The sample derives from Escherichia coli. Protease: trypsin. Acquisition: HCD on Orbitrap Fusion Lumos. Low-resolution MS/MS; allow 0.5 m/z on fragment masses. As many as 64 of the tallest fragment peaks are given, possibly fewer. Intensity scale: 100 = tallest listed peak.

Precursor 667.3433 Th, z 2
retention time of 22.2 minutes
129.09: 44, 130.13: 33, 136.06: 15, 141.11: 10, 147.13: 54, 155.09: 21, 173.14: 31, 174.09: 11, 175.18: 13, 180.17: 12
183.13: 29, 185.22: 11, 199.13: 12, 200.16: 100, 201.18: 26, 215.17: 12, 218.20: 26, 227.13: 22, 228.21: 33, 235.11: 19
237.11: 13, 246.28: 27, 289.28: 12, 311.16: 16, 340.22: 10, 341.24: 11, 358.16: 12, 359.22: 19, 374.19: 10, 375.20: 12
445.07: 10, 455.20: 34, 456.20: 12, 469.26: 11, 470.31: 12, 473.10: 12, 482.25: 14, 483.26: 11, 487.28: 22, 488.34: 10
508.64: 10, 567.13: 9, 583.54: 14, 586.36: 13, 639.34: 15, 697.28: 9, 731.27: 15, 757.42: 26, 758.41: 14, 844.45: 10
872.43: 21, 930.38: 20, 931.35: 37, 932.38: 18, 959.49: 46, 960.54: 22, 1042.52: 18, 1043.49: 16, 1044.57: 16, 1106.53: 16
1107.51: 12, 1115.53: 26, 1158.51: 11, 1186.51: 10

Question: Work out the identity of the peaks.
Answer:
147.13 → y1 +K
246.28 → y2 +V
359.22 → y3 +I
487.28 → y4 +Q
586.36 → y5 +V
757.42 → y7 +GN
872.43 → y8 +D
959.49 → y9 +S
1106.53 → y10 +M(ox)
375.20 → b3 +NLM(ox)
129.09 → y1-H2O
341.24 → y3-H2O
469.26 → y4-H2O
470.31 → y4-NH3
358.16 → b3-NH3
445.07 → b4-NH3
731.27 → b7-NH3
200.16 → a2
228.21 → b2 or y2-H2O
758.41 → y7 M+1
960.54 → y9 M+1
1107.51 → y10 M+1

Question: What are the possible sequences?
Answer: NLM(ox)SDGNVQIVK
Certainty: confident

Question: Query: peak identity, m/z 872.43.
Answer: You are looking at y8 at m/z 872.43, which corresponds to the last 8 residues (DGNVQIVK), charge 1+.

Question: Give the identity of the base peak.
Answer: Peak m/z 200.16 -> a2: the first 2 residues (NL), charge 1+, minus CO.

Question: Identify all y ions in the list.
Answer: y1, y2, y3, y4, y5, y7, y8, y9 and y10.